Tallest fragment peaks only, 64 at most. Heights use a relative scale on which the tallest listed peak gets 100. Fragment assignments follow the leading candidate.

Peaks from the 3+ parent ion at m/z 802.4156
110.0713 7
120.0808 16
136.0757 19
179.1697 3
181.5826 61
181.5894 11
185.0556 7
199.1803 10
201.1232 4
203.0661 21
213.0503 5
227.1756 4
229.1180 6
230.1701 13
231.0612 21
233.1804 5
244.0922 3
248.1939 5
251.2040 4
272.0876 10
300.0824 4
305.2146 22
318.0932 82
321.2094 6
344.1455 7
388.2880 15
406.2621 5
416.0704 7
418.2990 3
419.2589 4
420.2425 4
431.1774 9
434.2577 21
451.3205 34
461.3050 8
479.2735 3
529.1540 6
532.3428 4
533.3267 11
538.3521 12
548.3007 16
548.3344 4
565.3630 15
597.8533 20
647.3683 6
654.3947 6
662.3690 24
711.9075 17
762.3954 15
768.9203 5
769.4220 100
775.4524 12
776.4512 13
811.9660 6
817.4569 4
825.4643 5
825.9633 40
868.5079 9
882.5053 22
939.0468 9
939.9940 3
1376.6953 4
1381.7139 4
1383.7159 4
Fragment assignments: 416.0704: y3 +DS[Phospho]D | 529.1540: y4 +I | 434.2577: b1 +[TMTpro]-E | 548.3007: b2 +N | 647.3683: b3 +V | 762.3954: b4 +D | 597.8533: b5++ +K[TMTpro] | 654.3947: b6++ +L | 711.9075: b7++ +D | 769.4220: b8++ +D | 825.9633: b9++ +L | 882.5053: b10++ +L | 939.0468: b11++ +L | 203.0661: y2-H3PO4 | 318.0932: y3-H3PO4 | 431.1774: y4-H3PO4 | 817.4569: b9-NH3++ | 406.2621: a1 | 199.1803: int LL-CO | 201.1232: int LD-CO | 227.1756: int LL | 229.1180: int LD | 231.0612: int DD | 344.1455: int LDD | 548.3344: int DK[TMTpro] | 776.4512: int DK[TMTpro]LD | 305.2146: intact tag
Proposed peptides:
  [TMTpro]-ENVDK[TMTpro]LDDLLLIDS[Phospho]D: 99%
Elemental formula: C89[13C]14H172N19[15N]4O39P | Calculated mass: 2404.2271 Da | Share of listed intensity explained: 57% | Bonds covered: 12 of 14 | Source protein: CCR4-associated factor 16, putative (PF3D7_1434000, Q8ILC3) | Order not fixed by the main ion series: D13-D15

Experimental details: The sample comes from Plasmodium falciparum 3D7. Experimental condition: strain: 3D7; material: schizonts; treatment: compound 2 for 2 h then washout for 15 min; extract: phosphopeptides (SMOAC TiO2 and Fe-NTA), high pH reversed-phase fraction; tmt mix: PKG-GFP control, pkg T695A and pkg T695E lines (rapamycin treated), 3 biological x 2 technical replicates; fraction: 4. Enzyme used for proteolysis: trypsin. Acquired on Orbitrap Eclipse with HCD.